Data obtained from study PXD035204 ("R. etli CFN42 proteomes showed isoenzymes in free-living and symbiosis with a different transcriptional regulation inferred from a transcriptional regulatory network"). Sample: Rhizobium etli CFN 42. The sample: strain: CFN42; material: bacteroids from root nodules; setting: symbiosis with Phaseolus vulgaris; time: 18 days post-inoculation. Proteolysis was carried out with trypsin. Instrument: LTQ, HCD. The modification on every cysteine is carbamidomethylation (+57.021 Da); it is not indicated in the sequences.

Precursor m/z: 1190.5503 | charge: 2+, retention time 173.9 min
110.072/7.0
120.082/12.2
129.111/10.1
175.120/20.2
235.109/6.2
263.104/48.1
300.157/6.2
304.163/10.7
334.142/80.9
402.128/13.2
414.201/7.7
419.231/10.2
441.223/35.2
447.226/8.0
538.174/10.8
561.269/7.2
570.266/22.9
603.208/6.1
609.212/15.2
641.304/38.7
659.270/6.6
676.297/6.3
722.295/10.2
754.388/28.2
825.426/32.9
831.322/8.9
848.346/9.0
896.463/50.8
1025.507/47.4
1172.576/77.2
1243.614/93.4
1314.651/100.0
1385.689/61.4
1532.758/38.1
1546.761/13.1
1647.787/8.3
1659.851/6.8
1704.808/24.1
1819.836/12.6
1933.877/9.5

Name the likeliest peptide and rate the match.
FDALNDGDFAAAFEAALAEHER
Match probability: 99%

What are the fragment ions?
110.07 [imm H], 120.08 [imm F], 175.12 [y1], 235.11 [a2], 263.10 [b2], 300.16 [DAL internal], 304.16 [y2], 334.14 [b3], 402.13 [NDGD internal], 414.20 [DALN internal], 419.23 [a4], 441.22 [y3], 447.23 [b4], 561.27 [b5], 570.27 [y4], 641.30 [y5], 659.27 [b6-NH3], 676.30 [b6], 754.39 [y6], 825.43 [y7], 831.32 [b8-NH3], 848.35 [b8], 896.46 [y8], 1025.51 [y9], 1172.58 [y10], 1243.61 [y11], 1314.65 [y12], 1385.69 [y13], 1532.76 [y14], 1647.79 [y15], 1704.81 [y16], 1819.84 [y17], 1933.88 [y18]

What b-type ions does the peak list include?
b2, b3, b4, b5, b6 and b8.

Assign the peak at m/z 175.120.
At m/z 175.120: y1, corresponding to the last residue (R), charge 1+.

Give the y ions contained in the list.
y1, y2, y3, y4, y5, y6, y7, y8, y9, y10, y11, y12, y13, y14, y15, y16, y17 and y18.